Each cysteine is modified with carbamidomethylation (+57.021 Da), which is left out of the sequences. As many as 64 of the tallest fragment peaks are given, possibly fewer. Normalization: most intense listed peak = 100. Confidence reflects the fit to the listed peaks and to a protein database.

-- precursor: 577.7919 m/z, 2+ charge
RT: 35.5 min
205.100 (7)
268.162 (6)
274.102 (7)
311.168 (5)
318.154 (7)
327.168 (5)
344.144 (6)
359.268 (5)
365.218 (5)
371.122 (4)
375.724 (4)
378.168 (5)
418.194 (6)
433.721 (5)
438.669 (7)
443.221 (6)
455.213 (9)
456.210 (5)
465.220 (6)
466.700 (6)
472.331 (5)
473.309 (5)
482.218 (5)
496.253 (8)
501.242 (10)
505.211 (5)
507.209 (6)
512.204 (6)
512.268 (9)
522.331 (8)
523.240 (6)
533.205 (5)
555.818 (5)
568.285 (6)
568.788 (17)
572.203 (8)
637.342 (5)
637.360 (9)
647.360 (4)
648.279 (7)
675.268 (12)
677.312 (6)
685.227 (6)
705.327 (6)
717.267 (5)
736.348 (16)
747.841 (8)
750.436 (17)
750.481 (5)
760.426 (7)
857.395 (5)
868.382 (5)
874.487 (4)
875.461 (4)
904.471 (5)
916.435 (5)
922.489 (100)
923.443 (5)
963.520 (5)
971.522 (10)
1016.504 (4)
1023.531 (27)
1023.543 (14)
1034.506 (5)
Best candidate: MTGDLDYVLK
How sure: 99%
PTMs: none; Chemical formula: C51H83N11O17S; Error: +0.3 ppm; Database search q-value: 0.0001; Protein's organism: Brucella abortus; Observed mass: 1153.569 Da; Stretches of unproven order: G3-D4, V8-K10
Identified fragments: y3 (359.27) | y4 (522.33) | y5 (637.36) | y6 (750.44) | y6 2+ (375.72) | y8 (922.49) | y9 (1023.53) | y9 2+ (512.27) | y8-H2O (904.47) | a2 (205.10) | prec-H2O 2+ (568.79) | internal TGD (274.10) | internal DLD (344.14) | internal DYV (378.17) | internal DLDY (507.21)

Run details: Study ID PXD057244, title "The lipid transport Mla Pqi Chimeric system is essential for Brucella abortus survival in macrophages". In terms of species, the sample is from Brucella abortus. Sample details: material: cell lysate; extract: Strep-tag affinity pull-down of MpcA (MagStrep XT beads). Digestion protease: trypsin. Measurements were performed with timsTOF Pro as the instrument.